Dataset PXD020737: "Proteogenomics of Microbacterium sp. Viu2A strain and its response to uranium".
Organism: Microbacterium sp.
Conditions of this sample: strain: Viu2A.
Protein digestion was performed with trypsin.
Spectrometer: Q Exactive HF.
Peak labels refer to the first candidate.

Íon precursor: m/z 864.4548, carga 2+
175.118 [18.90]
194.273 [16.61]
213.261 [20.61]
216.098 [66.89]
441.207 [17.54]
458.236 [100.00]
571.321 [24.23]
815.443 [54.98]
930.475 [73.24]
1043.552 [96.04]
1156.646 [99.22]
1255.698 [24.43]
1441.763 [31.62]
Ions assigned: 175.118 y1, 216.098 b2, 441.207 y4-NH3, 458.236 y4, 571.321 y5, 815.443 y7, 930.475 y8, 1043.552 y9, 1156.646 y10, 1255.698 y11, 1441.763 y13
Potential peptides: {"NTAGEVLIDMIIPGER": 0.99}
Elemental formula: C74H126N20O25S
Theoretical neutral mass: 1726.8924 Da
Mass error: +1.5 ppm
Matched intensity: 94%
Bond coverage: 10 of 15
Residues the ladder does not order: N1-T2, G4-E5, M10-I11, P13-E15